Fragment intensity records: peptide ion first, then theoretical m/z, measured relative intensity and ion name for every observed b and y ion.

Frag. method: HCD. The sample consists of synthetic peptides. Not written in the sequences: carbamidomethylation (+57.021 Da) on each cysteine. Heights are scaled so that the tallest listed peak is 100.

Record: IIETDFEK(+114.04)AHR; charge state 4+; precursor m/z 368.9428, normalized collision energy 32
156.593 2 y2 2+
175.119 64 y1
192.111 3 y3 2+
227.175 39 b2
312.178 77 y2
313.180 27 y4 2+
356.218 8 b3
377.701 13 y5 2+
383.215 100 y3
451.236 30 y6 2+
457.266 3 b4
508.749 12 y7 2+
559.273 11 y8 2+
623.794 3 y9 2+
625.353 57 y4
680.336 2 y10 2+
754.395 35 y5
901.464 17 y6
1016.491 6 y7

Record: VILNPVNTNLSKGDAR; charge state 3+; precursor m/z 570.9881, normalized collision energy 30
175.119 2 y1
213.160 34 b2
246.156 32 y2
326.244 6 b3
418.204 4 y4
440.287 2 b4
481.257 2 y9 2+
538.278 11 y10 2+
546.299 2 y5
587.812 8 y11 2+
633.331 9 y6
636.339 100 y12 2+
693.360 28 y13 2+
746.416 4 y7
749.902 26 y14 2+
806.444 2 y15 2+
860.458 5 y8
961.506 6 y9
1075.549 17 y10
1174.617 3 y11
1271.670 4 y12

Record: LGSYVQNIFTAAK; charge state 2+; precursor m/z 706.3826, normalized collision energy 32
147.113 12 y1
171.113 28 b2
218.150 18 y2
258.145 32 b3
289.187 20 y3
390.235 31 y4
421.208 12 b4
446.748 4 y8 2+
496.282 5 y9 2+
520.277 6 b5
537.303 50 y5
577.814 3 y10 2+
648.335 4 b6
650.387 19 y6
762.378 3 b7
764.430 58 y7
875.462 40 b8
892.489 100 y8
991.557 78 y9
1154.620 15 y10
1241.652 9 y11
1298.674 20 y12

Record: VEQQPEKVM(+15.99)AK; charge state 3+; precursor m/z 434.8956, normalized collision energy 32
147.113 11 y1
218.150 12 y2
229.118 22 b2
357.177 4 b3
365.185 18 y3
409.726 42 y7 2+
464.254 17 y4
473.755 1 y8 2+
485.235 1 b4
537.784 9 y9 2+
592.349 16 y5
602.306 24 y10 2+
721.391 10 y6
818.444 100 y7
946.503 4 y8

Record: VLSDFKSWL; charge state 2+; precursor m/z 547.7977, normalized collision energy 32
132.102 24 y1
213.160 66 b2
300.192 5 b3
318.181 6 y2
405.213 3 y3
533.308 25 y4
680.377 31 y5
777.414 6 b7
795.404 13 y6
882.436 100 y7
963.493 5 b8
995.520 21 y8

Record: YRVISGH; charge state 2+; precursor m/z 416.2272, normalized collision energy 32
156.077 100 y1
213.098 16 y2
300.130 12 y3
320.172 13 b2
419.240 6 b3
512.283 6 y5
532.324 11 b4
619.356 12 b5
676.378 61 b6

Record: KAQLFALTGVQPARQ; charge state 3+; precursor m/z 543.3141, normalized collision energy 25
147.076 4 y1
236.137 15 y4 2+
300.167 6 y5 2+
303.178 2 y2
328.198 1 b3
330.197 2 b6 2+
349.701 3 y6 2+
374.215 2 y3
378.212 2 y7 2+
386.739 2 b7 2+
428.735 7 y8 2+
437.263 6 b8 2+
441.282 3 b4
465.774 5 b9 2+
471.267 100 y4
485.277 1 y9 2+
515.308 11 b10 2+
579.338 3 b11 2+
588.350 4 b5
599.326 40 y5
659.388 12 b6
698.394 5 y6
741.433 3 b14 2+
755.416 10 y7
772.472 13 b7
856.464 5 y8
873.519 7 b8
930.541 27 b9
1029.609 9 b10
1157.668 2 b11